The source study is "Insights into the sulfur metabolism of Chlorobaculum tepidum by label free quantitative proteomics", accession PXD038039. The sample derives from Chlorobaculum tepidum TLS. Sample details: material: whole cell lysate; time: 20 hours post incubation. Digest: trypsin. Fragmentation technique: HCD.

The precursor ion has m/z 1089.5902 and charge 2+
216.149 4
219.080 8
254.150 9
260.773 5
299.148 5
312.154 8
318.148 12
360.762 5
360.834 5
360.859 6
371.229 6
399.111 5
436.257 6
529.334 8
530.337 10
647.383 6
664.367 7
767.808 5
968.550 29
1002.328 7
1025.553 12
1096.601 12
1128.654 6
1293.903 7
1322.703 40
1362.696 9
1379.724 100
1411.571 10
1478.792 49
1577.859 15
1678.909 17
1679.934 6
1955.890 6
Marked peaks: y9 968.550 | y10 +Q 1096.601 | y12 +PE 1322.703 | y13 +G 1379.724 | y14 +V 1478.792 | y15 +V 1577.859 | y16 +T 1678.909 | y13-NH3 1362.696 | b3-H2O 312.154 | internal VGP 254.150 | internal SIGL 371.229
Best match: ESIGLTVVGPEQPLEAGIVNR [90%]
PTMs: none
Molecular formula: C95H160N26O32
Monoisotopic mass: 2177.1692 Da
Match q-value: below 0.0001
From protein: Phosphoribosylamine--glycine ligase (purD, Q8KBV8)
Location: 64-84